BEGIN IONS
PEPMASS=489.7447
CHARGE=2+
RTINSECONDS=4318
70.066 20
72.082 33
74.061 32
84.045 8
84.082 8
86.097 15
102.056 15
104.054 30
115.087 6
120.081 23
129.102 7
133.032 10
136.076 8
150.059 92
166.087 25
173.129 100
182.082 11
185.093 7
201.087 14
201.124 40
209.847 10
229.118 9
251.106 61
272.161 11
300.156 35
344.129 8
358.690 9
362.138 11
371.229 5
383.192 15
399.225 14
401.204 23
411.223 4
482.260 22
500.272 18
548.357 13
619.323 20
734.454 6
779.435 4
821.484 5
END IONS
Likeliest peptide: TVAEVVETM, 99%
Elemental formula: C41H71N9O16S
Calculated mass: 977.4739 Da
Precursor mass error: +0.9 ppm
Precursor neutral mass: 977.475 Da
Residues whose order the peaks leave open: T1-V2, V6-E7
Ion assignments: 150.059 y(1)+ +M | 251.106 y(2)+ +T | 201.124 b(2)+ +TV | 272.161 b(3)+ +A | 401.204 b(4)+ +E | 500.272 b(5)+ +V | 362.138 y(3)-H2O+ | 383.192 b(4)-H2O+ | 482.260 b(5)-H2O+ | 74.061 a(1)+ | 173.129 a(2)+ | 201.087 internal AE | 229.118 internal EV | 300.156 internal VAE | 399.225 internal VAEV | 72.082 imm(V) | 84.045 imm(E-H2O) | 102.056 imm(E) | 104.054 imm(M)

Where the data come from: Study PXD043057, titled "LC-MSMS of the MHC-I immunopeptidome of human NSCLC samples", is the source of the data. This sample is of Homo sapiens origin. Conditions of this sample: material: lung tumor tissue; clinical group: non-small cell lung carcinoma; extract: MHC class I immunoprecipitation (W6/32), eluted peptides. The peptides under study were measured in the absence of a protease digestion step. The mass spectrometer used for acquisition was orbitrap.